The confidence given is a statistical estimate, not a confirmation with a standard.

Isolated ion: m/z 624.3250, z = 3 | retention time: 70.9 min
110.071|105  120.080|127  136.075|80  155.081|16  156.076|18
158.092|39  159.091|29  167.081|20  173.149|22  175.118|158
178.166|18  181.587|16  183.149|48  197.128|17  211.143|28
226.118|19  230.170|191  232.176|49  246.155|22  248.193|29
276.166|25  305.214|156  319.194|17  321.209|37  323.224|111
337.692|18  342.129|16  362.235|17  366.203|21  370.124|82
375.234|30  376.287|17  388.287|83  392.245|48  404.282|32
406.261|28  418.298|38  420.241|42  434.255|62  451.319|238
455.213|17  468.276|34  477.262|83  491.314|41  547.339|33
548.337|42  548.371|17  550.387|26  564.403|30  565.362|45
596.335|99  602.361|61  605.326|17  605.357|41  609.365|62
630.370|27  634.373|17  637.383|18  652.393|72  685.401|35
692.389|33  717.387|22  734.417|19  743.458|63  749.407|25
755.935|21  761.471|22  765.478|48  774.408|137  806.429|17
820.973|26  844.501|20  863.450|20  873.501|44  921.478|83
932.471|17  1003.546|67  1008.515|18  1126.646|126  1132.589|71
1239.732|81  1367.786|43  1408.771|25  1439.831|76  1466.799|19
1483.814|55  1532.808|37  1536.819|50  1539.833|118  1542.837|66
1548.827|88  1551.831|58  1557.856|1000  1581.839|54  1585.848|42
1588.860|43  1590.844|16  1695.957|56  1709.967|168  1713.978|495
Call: [TMTpro]-SVGGSGGGSFGDNLVTR
Match confidence: 0.99
Formula: C72[13C]7H128N22[15N]2O28; Theoretical neutral mass: 1869.9505 Da; Error: +1.4 ppm; Explained intensity: 18%; Cleavages seen: 15 of 16; Stretches of unproven order: N13-L14
Marked peaks:
y1: 175.12
y2: 276.17
y3: 375.23
y5: 602.36
y6: 717.39
y7: 774.41
y8: 921.48
y9: 1008.52
b1: 392.25
b2: 491.31
b3: 548.34
b4: 605.36
b5: 692.39
b6: 749.41
b7: 806.43
b8: 863.45
y1-NH3: 158.09
b9-H2O: 932.47
immonium F: 120.08
cleaved tag: 305.21

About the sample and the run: Organism: Mus musculus. Conditions of this sample: material: chondrocytes; extract: total protein (unenriched); fraction: 12. The digest was prepared with trypsin. Measured on Orbitrap Fusion Lumos.